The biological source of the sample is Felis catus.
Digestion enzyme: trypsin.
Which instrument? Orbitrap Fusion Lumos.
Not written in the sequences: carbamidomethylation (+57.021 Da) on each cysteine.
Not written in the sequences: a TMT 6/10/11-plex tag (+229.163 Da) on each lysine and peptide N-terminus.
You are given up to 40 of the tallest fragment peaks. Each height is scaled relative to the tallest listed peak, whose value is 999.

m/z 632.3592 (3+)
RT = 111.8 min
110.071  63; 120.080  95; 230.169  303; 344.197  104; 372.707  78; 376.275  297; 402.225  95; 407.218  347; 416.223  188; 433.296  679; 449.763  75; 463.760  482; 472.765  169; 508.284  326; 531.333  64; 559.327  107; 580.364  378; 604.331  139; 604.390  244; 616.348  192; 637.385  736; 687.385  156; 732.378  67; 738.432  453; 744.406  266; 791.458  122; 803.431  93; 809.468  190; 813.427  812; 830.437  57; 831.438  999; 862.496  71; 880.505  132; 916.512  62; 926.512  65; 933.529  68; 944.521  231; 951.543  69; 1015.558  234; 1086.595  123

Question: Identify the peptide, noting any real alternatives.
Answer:
  TVEGAGSIAAATGFGK (prob. 0.99)

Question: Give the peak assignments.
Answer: {"120.080": "immonium F", "230.169": "cleaved tag", "376.275": "y(1)", "433.296": "y(2)", "531.333": "a(3)", "559.327": "b(3)", "580.364": "y(3)", "616.348": "b(4)", "637.385": "y(4)", "687.385": "b(5)", "738.432": "y(5)", "744.406": "b(6)", "791.458": "y(6)-H2O", "809.468": "y(6)", "813.427": "b(7)-H2O", "831.438": "b(7)", "862.496": "y(7)-H2O", "880.505": "y(7)", "926.512": "b(8)-H2O", "933.529": "y(8)-H2O", "944.521": "b(8)", "951.543": "y(8)", "1015.558": "b(9)", "1086.595": "b(10)"}

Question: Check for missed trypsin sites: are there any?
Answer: Missed cleavages: none.

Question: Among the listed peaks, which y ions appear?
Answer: y1, y2, y3, y4, y5, y6, y7 and y8.

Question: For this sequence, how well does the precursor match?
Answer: The calculated m/z equals 632.3595; accordingly, the error equals -0.4 ppm.